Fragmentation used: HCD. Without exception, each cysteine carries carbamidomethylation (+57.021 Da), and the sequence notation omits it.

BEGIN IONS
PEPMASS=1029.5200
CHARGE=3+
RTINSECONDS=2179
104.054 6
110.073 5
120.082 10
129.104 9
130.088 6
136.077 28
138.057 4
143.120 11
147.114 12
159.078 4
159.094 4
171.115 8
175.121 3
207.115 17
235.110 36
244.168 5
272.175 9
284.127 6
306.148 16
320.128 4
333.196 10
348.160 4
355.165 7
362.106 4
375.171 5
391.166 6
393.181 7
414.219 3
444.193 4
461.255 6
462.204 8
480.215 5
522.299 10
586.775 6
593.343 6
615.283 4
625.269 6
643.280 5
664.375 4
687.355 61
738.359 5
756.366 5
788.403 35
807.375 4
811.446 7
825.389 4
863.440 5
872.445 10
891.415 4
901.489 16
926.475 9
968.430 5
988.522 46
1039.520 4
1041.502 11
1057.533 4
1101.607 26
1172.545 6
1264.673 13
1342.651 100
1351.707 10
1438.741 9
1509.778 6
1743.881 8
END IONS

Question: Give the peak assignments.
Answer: y5 687.355 | y8 988.522 | int YA 235.110 | y6 788.403 | imm(Y) 136.077 | y9 1101.607 | int YA-28 207.115 | y7 901.489 | int YAA 306.148 | y10 1264.673 | y1 147.114 | y11 1351.707 | y2 333.196 | y15^2 872.445 | y1-18 129.104 | y12 1438.741 | y15 1743.881 | int YAAS 393.181 | int PEQ 355.165 | y3 461.255 | y1-17 130.088 | y13 1509.778 | y15-18^2 863.440 | imm(W) 159.094 | int EQW 444.193 | int AS 159.078

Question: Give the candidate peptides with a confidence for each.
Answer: ETTKPSKQSNNKYAASSYLSLTPEQWK
Probability correct: 0.99
Alternative assignments: -

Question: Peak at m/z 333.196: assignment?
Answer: The peak at m/z 333.196 comes from y2, that is, the last 2 residues (WK), charge 1+.

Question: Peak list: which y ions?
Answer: y1, y2, y3, y5, y6, y7, y8, y9, y10, y11, y12, y13 and y15.

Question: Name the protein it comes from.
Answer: Immunoglobulin lambda-1 light chain (P0DOX8), residues 164 to 190; number of other genes with the same peptide: 3.